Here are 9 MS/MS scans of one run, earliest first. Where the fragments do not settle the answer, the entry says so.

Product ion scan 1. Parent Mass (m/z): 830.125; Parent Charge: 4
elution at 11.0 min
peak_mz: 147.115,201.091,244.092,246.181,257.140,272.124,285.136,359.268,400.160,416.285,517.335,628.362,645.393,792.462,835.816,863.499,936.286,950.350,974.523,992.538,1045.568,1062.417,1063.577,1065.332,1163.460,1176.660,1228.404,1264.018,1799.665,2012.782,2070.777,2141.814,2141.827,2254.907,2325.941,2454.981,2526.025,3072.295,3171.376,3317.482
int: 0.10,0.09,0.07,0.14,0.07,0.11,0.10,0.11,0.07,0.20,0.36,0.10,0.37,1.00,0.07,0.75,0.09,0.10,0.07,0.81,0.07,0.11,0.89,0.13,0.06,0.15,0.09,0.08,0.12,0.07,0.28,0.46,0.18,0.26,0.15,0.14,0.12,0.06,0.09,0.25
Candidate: HFDC(gsh)AADYKNEAEVGDALAEAFQTGLVK
Match probability: 0.85
Other contenders: other 0.15
PTMs: glutathionylation on C4; Calculated mass: 3316.4653 Da; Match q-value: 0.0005
Fragment assignments: [(792.462, "y7"), (1063.577, "y10"), (992.538, "y9"), (863.499, "y8"), (2141.814, "b17"), (645.393, "y6"), (517.335, "y5"), (2070.777, "b16"), (2254.907, "b18"), (3317.482, "parent"), (416.285, "y4"), (2325.941, "b19"), (1176.660, "y11"), (246.181, "y2"), (2454.981, "b20"), (1065.332, "b7"), (2526.025, "b21"), (1799.665, "b13"), (359.268, "y3"), (272.124, "internal-VGD"), (1062.417, "b17-H2O 2+"), (628.362, "y6-NH3"), (285.136, "b2"), (147.115, "y1"), (3171.376, "b27"), (1228.404, "b8"), (835.816, "b12 2+"), (1045.568, "y10-H2O"), (974.523, "y9-H2O"), (400.160, "b3"), (244.092, "internal-NE"), (257.140, "a2"), (3072.295, "b26")]

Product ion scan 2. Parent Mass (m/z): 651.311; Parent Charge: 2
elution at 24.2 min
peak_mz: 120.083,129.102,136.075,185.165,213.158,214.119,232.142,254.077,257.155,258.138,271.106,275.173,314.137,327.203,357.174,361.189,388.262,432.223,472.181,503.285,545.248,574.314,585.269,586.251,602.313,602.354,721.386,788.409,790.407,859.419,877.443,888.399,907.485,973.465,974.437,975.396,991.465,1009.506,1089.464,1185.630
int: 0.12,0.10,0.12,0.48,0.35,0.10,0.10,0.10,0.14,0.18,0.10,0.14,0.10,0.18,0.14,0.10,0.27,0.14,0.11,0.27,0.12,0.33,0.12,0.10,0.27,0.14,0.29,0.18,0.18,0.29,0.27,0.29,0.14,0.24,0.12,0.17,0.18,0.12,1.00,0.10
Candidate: LVNSS(ph)FADLQK
Match probability: 0.95
Other contenders: n/a
PTMs: phosphorylation on S5; Calculated mass: 1300.6064 Da; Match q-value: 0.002
Fragment assignments: [(1089.464, "y9"), (185.165, "a2"), (213.158, "b2"), (574.314, "y5"), (721.386, "y6"), (888.399, "y7"), (602.313, "parent-H3PO4 2+"), (388.262, "y3"), (877.443, "y8-H3PO4"), (503.285, "y4"), (327.203, "b3"), (790.407, "y7-H3PO4"), (991.465, "y9-H3PO4"), (275.173, "y2"), (120.083, "imm(F)"), (214.119, "internal-VN"), (129.102, "y1-H2O"), (586.251, "y10-NH3 2+")]

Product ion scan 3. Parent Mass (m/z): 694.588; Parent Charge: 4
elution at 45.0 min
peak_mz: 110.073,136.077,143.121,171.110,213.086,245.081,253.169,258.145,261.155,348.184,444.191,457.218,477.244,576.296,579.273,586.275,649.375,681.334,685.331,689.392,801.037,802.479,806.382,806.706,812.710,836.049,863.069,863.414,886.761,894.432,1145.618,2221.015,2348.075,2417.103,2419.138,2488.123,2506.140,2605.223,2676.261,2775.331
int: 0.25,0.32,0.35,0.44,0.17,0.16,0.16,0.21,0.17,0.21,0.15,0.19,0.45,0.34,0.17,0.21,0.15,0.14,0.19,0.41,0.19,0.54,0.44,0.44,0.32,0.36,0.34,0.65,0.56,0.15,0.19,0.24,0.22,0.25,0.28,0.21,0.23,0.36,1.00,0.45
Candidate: no reliable match

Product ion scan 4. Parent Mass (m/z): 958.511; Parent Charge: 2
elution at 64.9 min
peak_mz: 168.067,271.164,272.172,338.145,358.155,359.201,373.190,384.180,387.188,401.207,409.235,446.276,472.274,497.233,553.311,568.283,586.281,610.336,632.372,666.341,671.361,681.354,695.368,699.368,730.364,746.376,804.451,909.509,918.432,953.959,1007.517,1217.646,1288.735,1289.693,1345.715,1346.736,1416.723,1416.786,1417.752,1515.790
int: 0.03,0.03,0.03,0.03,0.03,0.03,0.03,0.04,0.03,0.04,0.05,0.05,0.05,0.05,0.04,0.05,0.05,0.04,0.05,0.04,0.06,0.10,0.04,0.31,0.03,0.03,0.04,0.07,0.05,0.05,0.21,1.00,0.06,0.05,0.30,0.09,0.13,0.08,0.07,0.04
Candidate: ALSEVAGAPLPYDSVTAVR
Match probability: 0.85
Other contenders: other 0.15
PTMs: none; Calculated mass: 1915.0051 Da
Fragment assignments: [(1217.646, "y11"), (699.368, "b8"), (1345.715, "y13"), (1007.517, "y9"), (1416.723, "y14"), (681.354, "b8-H2O"), (909.509, "b10"), (446.276, "y4"), (632.372, "y6"), (401.207, "b4"), (1515.790, "y15"), (387.188, "internal-SEVA"), (730.364, "y7-NH3")]

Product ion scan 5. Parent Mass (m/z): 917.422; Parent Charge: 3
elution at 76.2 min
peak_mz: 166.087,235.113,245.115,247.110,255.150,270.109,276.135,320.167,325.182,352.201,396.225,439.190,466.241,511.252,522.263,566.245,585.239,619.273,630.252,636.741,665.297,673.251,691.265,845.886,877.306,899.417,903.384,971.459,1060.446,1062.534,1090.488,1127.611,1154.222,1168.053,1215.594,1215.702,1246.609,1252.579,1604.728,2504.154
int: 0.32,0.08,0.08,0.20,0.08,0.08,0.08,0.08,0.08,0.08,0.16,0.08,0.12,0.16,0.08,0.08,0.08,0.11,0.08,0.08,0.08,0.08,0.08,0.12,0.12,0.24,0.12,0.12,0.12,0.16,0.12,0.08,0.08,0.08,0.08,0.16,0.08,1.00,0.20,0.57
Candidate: VM(ox)PGGLADQAW(kyn)AAASANAWAERDEDK
Match probability: 0.30
Other contenders: VM(ox)PGGLADQAWAAASANAW(kyn)AERDEDK 0.05; other 0.65
Too few site-determining ions to place the modification firmly.
Fragment assignments (first sequence): [(1252.579, "y24 2+"), (2504.154, "y24"), (247.110, "b2"), (1604.728, "y15"), (396.225, "internal-PGGLA"), (511.252, "internal-PGGLAD"), (1090.488, "y20 2+"), (245.115, "y2-NH3")]

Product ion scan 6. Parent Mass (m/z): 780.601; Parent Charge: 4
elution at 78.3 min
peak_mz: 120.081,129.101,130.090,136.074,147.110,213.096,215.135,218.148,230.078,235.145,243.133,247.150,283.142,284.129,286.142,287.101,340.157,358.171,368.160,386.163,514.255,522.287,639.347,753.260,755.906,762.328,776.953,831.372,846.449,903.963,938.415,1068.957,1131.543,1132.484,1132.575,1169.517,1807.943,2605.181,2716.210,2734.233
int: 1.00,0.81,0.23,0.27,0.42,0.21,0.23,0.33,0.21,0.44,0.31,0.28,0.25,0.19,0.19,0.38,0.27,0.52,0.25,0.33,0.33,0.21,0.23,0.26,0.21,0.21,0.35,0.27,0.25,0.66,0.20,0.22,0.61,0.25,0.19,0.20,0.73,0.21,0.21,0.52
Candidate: GGDGVELVETEGEGHVFHLFKPDC(gsh)DK
Match probability: 0.35
Other contenders: other 0.65
Fragment assignments: [(120.081, "imm(F)"), (129.101, "y1-H2O"), (358.171, "a5"), (2734.233, "y21"), (147.110, "y1"), (287.101, "b4"), (386.163, "b5"), (831.372, "y19 3+"), (1132.484, "y17 2+"), (368.160, "b5-H2O"), (230.078, "b3"), (2605.181, "y20"), (2716.210, "y21-H2O"), (286.142, "internal-GVE")]

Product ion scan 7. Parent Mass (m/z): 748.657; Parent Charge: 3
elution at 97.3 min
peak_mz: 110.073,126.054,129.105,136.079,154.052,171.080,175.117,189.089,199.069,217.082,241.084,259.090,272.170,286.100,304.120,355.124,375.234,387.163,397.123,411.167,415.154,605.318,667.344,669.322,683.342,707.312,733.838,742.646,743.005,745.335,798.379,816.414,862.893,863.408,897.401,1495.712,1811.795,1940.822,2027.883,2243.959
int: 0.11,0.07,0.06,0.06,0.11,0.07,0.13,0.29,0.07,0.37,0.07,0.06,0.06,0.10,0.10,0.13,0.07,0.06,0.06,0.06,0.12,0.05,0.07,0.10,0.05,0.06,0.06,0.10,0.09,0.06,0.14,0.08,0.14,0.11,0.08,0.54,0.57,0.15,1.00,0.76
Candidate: SESESEEEEEQQRYETVR
Match probability: 0.99
Other contenders: n/a
PTMs: none; Calculated mass: 2242.9462 Da; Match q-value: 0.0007; Specificity: one end was not made by the enzyme
Fragment assignments: [(2027.883, "y16"), (2243.959, "parent"), (1811.795, "y14"), (217.082, "b2"), (189.089, "a2"), (1940.822, "y15"), (862.893, "y13 2+"), (798.379, "y12 2+"), (175.117, "y1"), (415.154, "b4-H2O"), (669.322, "y10 2+"), (286.100, "b3-H2O"), (742.646, "parent-H2O 3+"), (304.120, "b3"), (897.401, "y14-H2O 2+"), (199.069, "b2-H2O"), (667.344, "y5"), (375.234, "y3"), (136.079, "imm(Y)"), (733.838, "y11 2+")]

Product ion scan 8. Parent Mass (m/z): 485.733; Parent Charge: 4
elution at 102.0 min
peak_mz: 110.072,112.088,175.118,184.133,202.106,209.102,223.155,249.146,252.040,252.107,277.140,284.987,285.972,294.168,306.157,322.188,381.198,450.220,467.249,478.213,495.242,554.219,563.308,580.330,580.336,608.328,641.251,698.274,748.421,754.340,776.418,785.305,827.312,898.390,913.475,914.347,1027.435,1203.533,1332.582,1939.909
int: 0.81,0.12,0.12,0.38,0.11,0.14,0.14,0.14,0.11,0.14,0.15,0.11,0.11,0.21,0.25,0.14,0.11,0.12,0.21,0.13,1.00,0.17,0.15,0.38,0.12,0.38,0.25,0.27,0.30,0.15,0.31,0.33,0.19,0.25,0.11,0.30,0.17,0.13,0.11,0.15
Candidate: RHSNIPAHISPC(gsh)FR
Match probability: 0.85
Other contenders: other 0.15
PTMs: glutathionylation on C12; Calculated mass: 1938.8941 Da; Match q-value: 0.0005
Fragment assignments: [(495.242, "b4"), (110.072, "imm(H)"), (580.330, "a5"), (608.328, "b5"), (776.418, "b7"), (748.421, "a7"), (914.347, "y5"), (306.157, "internal-PAH"), (294.168, "b2"), (467.249, "a4"), (827.312, "y4"), (1027.435, "y6"), (1939.909, "parent"), (277.140, "b2-NH3"), (209.102, "internal-AH"), (322.188, "y2"), (478.213, "b4-NH3"), (175.118, "y1"), (112.088, "imm(R-NH3)"), (913.475, "b8"), (1332.582, "y9"), (381.198, "b3")]

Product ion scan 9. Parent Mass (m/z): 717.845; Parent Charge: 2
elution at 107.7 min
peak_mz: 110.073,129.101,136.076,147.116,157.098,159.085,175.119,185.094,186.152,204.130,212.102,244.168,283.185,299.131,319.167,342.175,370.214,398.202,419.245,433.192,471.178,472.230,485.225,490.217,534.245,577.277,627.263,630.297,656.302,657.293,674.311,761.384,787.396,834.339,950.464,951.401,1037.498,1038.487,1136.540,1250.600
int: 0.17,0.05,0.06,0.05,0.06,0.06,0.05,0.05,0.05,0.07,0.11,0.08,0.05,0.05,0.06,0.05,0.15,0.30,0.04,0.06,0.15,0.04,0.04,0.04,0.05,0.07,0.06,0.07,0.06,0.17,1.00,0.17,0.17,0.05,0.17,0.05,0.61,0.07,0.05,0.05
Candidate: SPNVSYIPSGNN(deam)GK
Match probability: 0.95
Other contenders: n/a
PTMs: deamidation on N12; Calculated mass: 1433.6787 Da; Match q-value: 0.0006
Fragment assignments: [(674.311, "y7"), (1037.498, "y10"), (398.202, "b4"), (657.293, "y7-NH3"), (761.384, "b7"), (787.396, "y8"), (950.464, "y9"), (212.102, "internal-PN"), (630.297, "b6-H2O"), (656.302, "y7-H2O"), (136.076, "imm(Y)"), (157.098, "a2"), (319.167, "y3"), (1136.540, "y11"), (129.101, "y1-H2O"), (147.116, "y1"), (185.094, "b2"), (299.131, "b3"), (1250.600, "y12"), (490.217, "y5")]

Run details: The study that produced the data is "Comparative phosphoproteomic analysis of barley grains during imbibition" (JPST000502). The study asks how after-ripening, which reduces grain dormancy, changes phosphosignaling in barley embryos during water imbibition. Freshly harvested and after-ripened half-grains were imbibed for 0, 1, 3 and 10 h, and the phosphoproteomes of the dissected embryos were compared. Experimental condition: organism: Hordeum vulgare; strain: Golden Promise; material: embryo; extract: phosphopeptide enrichment (HAMMOC, titania). The enzyme used for digestion was trypsin. Acquired on TripleTOF 5600.